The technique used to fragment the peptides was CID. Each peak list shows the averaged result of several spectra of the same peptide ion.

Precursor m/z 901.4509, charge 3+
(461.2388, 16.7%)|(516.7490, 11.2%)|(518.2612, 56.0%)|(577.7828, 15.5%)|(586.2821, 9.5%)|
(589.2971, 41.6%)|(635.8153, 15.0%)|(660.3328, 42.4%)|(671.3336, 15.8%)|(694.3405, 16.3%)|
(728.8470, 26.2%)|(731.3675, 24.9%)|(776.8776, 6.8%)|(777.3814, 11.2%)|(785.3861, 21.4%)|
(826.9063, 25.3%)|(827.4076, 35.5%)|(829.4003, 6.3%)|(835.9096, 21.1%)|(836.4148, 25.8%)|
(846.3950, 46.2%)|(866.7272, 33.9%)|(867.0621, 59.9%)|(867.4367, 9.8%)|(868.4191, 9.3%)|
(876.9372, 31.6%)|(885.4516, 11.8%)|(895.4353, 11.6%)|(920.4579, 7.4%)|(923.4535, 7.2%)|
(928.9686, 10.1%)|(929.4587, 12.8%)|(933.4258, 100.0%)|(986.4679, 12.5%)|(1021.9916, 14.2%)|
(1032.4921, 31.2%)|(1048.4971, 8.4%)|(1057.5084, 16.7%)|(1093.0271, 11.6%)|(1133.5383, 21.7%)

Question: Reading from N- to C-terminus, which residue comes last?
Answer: The residue is arginine (R).

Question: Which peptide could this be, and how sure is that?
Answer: VHSPSSVTQTFVADLTVSDAAAGSAQR - near certain, 99%

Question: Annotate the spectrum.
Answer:
933.43 y10
518.26 y5
846.40 y9
660.33 y7
589.30 y6
827.41 b16-H2O^2+ iso1
876.94 b17-NH3^2+
1032.49 y11
728.85 b14^2+
836.41 b16^2+ iso1
826.91 b16-H2O^2+
731.37 y8
1133.54 y12
785.39 b15^2+
835.91 b16^2+
461.24 y4
1057.51 b21^2+
694.34 b7
671.33 b13^2+
635.82 b12^2+
1021.99 b20^2+
929.46 b18^2+ iso1
986.47 b19^2+
885.45 b17^2+
895.44 prec-H2O^3+
1093.03 b22^2+
516.75 y11^2+
777.38 b8-H2O
928.97 b18^2+
586.28 b11^2+
868.42 y26^3+
1048.50 b21-H2O^2+
923.45 b9
776.88 b15-NH3^2+